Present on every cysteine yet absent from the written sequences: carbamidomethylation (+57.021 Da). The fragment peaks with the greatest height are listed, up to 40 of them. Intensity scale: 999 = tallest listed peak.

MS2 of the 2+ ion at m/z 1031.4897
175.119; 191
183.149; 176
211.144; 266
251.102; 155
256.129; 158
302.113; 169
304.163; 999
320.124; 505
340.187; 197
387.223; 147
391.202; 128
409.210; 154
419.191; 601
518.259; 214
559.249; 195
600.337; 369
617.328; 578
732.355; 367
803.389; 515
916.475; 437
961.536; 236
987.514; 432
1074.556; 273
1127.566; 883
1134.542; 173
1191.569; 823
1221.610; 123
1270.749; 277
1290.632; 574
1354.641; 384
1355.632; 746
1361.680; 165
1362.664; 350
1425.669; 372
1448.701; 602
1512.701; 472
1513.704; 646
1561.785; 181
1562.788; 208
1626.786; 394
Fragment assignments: 175.119: y1 +R, 304.163: y2 +E, 419.191: y3 +D, 518.259: y4 +V, 617.328: y5 +V, 732.355: y6 +D, 803.389: y7 +A, 916.475: y8 +L, 987.514: y9 +A, 1134.542: y10 +M[+15.9949], 1191.569: y11 +G, 1354.641: y12 +Y, 1425.669: y13 +A, 1512.701: y14 +S, 251.102: b2 +YS, 1127.566: y11-CH4SO, 1290.632: y12-CH4SO, 1448.701: y14-CH4SO, 1561.785: y15-CH4SO, 320.124: b3-H2O, 387.223: internal-SSVL, 1513.704: y14 13C, 1562.788: y15-CH4SO 13C
Top candidate: YSSVLSAYGM[+15.9949]ALADVVDER, 0.99
Monoisotopic mass: 2060.9725 Da
Mass error: -3.7 ppm
Explained intensity: 71%
Bond coverage: 15 of 18
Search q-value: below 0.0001
Organism: Sordaria macrospora
Measured neutral mass: 2060.965 Da
Order not shown by the fragments: Y1-S2, S3-L5

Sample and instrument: Sampled organism(s): Sordaria macrospora. The sample: strain: R19027 (wild type); genotype: wild type; genome: PRJNA391581; material: mycelium; time: 7 days; medium: BMM liquid medium; method: trypsin digestion, pH 8. Peptides were produced with trypsin as the protease.